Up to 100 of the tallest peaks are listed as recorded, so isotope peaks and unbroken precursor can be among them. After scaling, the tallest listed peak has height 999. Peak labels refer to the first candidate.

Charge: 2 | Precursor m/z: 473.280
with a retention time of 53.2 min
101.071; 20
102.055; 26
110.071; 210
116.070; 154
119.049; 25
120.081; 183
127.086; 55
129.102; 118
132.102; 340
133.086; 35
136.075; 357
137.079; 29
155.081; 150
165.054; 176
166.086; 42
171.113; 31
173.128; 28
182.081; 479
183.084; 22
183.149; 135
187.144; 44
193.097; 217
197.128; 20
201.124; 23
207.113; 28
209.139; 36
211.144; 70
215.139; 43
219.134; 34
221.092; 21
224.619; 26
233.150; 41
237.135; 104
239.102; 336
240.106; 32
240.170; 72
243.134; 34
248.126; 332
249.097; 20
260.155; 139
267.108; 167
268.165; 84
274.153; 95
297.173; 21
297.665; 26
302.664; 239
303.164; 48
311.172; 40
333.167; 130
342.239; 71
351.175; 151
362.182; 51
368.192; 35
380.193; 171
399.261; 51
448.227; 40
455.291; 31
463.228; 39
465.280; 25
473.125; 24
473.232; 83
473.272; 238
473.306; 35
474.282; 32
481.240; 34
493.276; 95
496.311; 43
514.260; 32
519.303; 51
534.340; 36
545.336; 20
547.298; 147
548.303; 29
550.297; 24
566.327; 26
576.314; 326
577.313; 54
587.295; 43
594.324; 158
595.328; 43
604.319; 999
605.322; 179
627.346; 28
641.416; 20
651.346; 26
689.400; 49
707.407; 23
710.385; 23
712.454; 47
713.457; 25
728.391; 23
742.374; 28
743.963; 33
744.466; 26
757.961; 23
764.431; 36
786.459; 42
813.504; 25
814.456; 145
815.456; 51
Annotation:
- 604.32: b6
- 132.10: y1
- 302.66: b6^2
- 110.07: immonium H
- 605.32: b6 isotope
- 351.18: b3
- 547.30: b5
- 814.46: b8
- 333.17: b3-H2O
- 237.14: b2
- 274.15: b5^2
- 268.17: GPL internal
- 342.24: y3
- 519.30: a5
- 399.26: y4
- 815.46: b8 isotope
- 303.16: b6^2 isotope
- 587.30: b6-NH3
- 786.46: a8
- 448.23: b4
- 311.17: VNP internal
- 209.14: a2
- 368.19: NPVG internal
- 548.30: b5 isotope
- 224.62: b4^2
Peptide: HVNPVGPLL
How sure: very strong
PTMs: none; Share of listed intensity explained: 37%; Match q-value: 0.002; From protein: PAN2-PAN3 deadenylation complex catalytic subunit PAN2 (PAN2, Q504Q3); Position in protein: 325-333; Taxon: Homo sapiens; Order not fixed by the main ion series: H1-V2, P7-L8

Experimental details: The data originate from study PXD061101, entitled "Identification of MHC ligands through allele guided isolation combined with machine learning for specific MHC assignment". The sample was obtained from Homo sapiens. Protease digestion: not performed. The measurements used Q Exactive as the mass spectrometer and HCD for fragmentation.